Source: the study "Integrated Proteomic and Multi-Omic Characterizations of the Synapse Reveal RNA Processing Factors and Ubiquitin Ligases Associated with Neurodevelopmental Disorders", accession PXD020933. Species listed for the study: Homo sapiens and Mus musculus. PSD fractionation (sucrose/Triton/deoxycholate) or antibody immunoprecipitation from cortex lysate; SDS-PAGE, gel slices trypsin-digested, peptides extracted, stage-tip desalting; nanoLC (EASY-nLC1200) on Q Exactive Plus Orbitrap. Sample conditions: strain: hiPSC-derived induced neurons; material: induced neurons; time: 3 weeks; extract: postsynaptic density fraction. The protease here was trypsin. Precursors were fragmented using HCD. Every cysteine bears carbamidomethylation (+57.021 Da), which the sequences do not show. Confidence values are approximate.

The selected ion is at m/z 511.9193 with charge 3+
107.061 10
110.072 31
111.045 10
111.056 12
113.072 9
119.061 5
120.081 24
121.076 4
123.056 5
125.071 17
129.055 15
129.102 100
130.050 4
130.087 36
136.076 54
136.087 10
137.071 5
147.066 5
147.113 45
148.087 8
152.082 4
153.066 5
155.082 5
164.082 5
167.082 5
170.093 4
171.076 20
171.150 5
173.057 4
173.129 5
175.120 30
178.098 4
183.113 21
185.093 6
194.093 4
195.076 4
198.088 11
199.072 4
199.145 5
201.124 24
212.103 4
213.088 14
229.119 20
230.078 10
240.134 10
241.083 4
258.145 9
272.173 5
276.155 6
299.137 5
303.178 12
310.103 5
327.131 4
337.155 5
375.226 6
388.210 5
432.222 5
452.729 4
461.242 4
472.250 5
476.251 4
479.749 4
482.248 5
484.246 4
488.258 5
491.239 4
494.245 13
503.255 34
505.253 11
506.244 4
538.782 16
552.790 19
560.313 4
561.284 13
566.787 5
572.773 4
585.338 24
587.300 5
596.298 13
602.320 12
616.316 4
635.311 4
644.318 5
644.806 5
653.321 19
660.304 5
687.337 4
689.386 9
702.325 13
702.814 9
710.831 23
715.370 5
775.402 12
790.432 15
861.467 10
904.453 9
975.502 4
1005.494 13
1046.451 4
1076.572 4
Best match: LDNDTNATKADVEK
Certainty: confident
PTMs: none
Formula: C62H104N18O27
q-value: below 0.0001
Residues the ladder does not order: A10-D11
Peaks accounted for:
147.11 → y1
276.16 → y2
375.23 → y3
561.28 → y5
689.39 → y6
790.43 → y7
861.47 → y8
975.50 → y9
488.26 → y9++
1076.57 → y10
538.78 → y10++
596.30 → y11++
653.32 → y12++
710.83 → y13++
229.12 → b2
129.10 → y1-H2O
130.09 → y1-NH3
258.15 → y2-H2O
479.75 → y9-NH3++
587.30 → y11-H2O++
644.32 → y12-H2O++
644.81 → y12-NH3++
702.33 → y13-NH3++
201.12 → a2
506.24 → precursor-NH3+++